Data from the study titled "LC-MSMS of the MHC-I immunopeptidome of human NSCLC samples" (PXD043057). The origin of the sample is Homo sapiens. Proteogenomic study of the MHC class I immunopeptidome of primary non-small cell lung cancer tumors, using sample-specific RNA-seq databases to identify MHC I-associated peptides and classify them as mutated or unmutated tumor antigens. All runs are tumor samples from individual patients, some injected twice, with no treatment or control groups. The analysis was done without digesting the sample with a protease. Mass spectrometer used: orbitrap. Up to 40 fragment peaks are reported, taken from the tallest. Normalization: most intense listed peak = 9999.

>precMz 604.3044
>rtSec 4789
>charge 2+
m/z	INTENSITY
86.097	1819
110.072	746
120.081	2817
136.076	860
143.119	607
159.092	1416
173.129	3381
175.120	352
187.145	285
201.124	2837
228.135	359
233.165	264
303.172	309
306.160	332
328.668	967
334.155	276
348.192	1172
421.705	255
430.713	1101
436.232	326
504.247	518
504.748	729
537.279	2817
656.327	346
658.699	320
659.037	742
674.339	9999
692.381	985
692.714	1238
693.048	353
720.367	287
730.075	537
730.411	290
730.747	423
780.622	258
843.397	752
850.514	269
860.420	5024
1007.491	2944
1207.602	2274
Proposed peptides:
* SLFWHTFNR, probability 0.99
PTMs: none; Error: +0.7 ppm; Explained intensity: 82%; Protein: Spermatogenesis-associated protein 13 (SPATA13, Q96N96); Location: 638-646; Protein's organism: Homo sapiens
Interpreted peaks: y5 674.339 | y6 860.420 | a2 173.129 | y7 1007.491 | b2 201.124 | imm F 120.081 | y4 537.279 | prec 1207.602 | imm L/I 86.097 | imm W 159.092 | b3 348.192 | y6(2+) 430.713 | y5-18(2+) 328.668 | y6-17 843.397 | imm H 110.072 | y7(2+) 504.247 | y1 175.120 | y5-18 656.327 | internal FW-28 306.160 | y3 436.232 | internal FW 334.155 | y6-18(2+) 421.705